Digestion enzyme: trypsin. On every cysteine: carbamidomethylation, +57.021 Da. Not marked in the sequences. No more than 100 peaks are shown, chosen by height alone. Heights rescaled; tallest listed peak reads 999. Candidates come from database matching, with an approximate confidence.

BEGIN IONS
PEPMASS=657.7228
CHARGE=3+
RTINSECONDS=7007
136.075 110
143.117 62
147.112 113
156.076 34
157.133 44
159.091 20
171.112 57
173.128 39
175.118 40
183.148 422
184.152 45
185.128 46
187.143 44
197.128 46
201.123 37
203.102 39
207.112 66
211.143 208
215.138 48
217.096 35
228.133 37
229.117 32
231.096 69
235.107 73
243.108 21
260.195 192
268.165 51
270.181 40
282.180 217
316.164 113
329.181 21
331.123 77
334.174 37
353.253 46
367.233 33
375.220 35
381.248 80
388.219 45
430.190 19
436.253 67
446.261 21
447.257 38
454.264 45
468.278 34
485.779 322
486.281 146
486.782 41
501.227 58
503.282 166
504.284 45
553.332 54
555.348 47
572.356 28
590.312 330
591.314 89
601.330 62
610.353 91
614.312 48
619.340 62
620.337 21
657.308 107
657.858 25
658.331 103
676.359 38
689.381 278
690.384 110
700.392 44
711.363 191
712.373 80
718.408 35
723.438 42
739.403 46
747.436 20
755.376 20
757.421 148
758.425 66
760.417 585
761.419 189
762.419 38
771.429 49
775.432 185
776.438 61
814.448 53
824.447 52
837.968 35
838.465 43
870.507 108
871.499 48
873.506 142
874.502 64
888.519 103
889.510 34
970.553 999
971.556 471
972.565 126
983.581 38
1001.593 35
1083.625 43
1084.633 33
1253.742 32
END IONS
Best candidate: FSVLTAVGLLPIAVSGADIK
ID confidence: confident, 99%
Modified residues: none
Mass error: +0.7 ppm
Intensity explained: 78%
Measured neutral mass: 1970.147 Da
Order not shown by the fragments: F1-S2, T5-A6
Peaks accounted for:
internal AV-28	143.117
y1	147.112
internal IA-28	157.133
internal AV	171.112
internal LP-28	183.148
internal LP-28 iso1	184.152
internal IA	185.128
internal LT-28	187.143
internal LT-18	197.128
internal DI-28	201.123
a2	207.112
internal LP	211.143
internal LT	215.138
b2-18	217.096
internal AVG	228.133
internal DI	229.117
b2	235.107
y2	260.195
internal VGL	270.181
internal PIA	282.180
b3-18	316.164
internal TAVG	329.181
internal SGAD	331.123
b3	334.174
y3	375.220
internal GLLP	381.248
y4	446.261
b4	447.257
internal PIAVS	468.278
y10^2	485.779
y10^2 iso1	486.281
y10^2 iso2	486.782
y5	503.282
y5 iso1	504.284
y6	590.312
y6 iso1	591.314
b6-18	601.330
b6	619.340
y7	689.381
y7 iso1	690.384
b7-18	700.392
b7	718.408
a8	747.436
b8-18	757.421
b8-18 iso1	758.425
y8	760.417
y8 iso1	761.419
y8 iso2	762.419
b8	775.432
b8 iso1	776.438
b9-18	870.507
y9	873.506
b9	888.519
y10	970.553
y10 iso1	971.556
y10 iso2	972.565
b10-18	983.581
b10	1001.593
y11	1083.625
y11 iso1	1084.633
y13	1253.742